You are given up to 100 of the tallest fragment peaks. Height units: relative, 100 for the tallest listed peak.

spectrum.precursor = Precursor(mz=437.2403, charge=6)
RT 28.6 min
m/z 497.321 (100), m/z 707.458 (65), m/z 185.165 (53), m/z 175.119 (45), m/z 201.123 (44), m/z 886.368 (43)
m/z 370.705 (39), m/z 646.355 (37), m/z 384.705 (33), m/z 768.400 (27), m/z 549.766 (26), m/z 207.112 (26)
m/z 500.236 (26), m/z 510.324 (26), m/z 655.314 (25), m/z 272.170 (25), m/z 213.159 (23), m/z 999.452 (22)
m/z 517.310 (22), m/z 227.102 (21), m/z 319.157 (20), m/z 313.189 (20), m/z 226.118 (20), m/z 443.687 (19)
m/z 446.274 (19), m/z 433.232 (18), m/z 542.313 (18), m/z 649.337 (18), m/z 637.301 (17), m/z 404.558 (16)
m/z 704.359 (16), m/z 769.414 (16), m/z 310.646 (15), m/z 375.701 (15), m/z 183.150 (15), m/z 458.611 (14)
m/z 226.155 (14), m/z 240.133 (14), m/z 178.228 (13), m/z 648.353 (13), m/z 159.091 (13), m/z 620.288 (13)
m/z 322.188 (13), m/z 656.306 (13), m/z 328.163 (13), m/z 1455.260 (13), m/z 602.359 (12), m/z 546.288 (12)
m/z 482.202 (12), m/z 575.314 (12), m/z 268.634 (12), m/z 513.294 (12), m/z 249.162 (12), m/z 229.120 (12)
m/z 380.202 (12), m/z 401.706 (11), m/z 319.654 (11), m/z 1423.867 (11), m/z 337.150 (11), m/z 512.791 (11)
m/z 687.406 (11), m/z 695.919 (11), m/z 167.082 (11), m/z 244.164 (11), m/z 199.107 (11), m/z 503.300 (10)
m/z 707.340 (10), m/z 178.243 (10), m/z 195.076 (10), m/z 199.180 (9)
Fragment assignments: y1 175.12; y2 272.17; y4 497.32; y4^2 249.16; y6 707.46; y9^2 510.32; y12^2 695.92; y13^3 513.29; y14^3 542.31; b4 380.20; b7 655.31; b7^2 328.16; b8 768.40; b8^2 384.71; b9^2 433.23; y12-NH3^2 687.41; b3-NH3 226.12; b6-H2O^2 268.63; b7-H2O 637.30; b7-H2O^2 319.16; b7-NH3^2 319.65; b8-H2O^2 375.70; KPS internal 313.19
Suggested sequence: KGGHSSTLPESFENKPSKPIPKPR (99%)
Precursor error: +0.2 ppm
Cleavages seen: 12 of 23
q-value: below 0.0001
Taxon: Mus musculus

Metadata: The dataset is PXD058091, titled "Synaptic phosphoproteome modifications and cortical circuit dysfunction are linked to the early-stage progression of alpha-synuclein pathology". Source species: Mus musculus. The sample: strain: C57; material: sensorimotor cortex homogenate; treatment: monomeric alpha-synuclein (control); time: 3 months post-injection; extract: phosphopeptide enrichment (PolyMAC). Cleaved with trypsin. Spectra were acquired by HCD fragmentation; the instrument was Orbitrap Fusion Lumos.